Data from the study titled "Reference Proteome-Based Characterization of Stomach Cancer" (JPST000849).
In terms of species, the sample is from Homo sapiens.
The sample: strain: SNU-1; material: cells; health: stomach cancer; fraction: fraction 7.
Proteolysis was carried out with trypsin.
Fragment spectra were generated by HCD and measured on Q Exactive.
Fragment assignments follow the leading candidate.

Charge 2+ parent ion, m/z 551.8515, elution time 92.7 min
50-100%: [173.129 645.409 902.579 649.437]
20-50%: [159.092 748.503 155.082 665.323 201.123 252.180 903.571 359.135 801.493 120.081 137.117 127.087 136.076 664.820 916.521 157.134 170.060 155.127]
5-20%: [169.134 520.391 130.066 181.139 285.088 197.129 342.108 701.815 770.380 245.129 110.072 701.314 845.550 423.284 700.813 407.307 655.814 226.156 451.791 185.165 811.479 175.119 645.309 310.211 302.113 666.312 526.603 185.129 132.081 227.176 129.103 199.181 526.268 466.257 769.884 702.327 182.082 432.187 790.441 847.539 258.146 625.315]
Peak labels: [(181.139, "y1 +R[Label:13C(6)]"), (407.307, "y3 +LL"), (520.391, "y4 +L"), (649.437, "y5 +E"), (748.503, "y6 +V"), (845.550, "y7 +P"), (423.284, "y7²⁺"), (902.579, "y8 +G"), (451.791, "y8²⁺"), (201.123, "b2 +SL"), (258.146, "b3 +G"), (173.129, "a2")]
Possible peptides:
1. SLGPVELLLR[Label:13C(6)] - confident, 99%
Calculated monoisotopic mass: 1101.6853 Da; Matched intensity: 29%; Cleavages seen: 7 of 9; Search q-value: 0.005; Species: Homo sapiens; Measured neutral mass: 1101.688 Da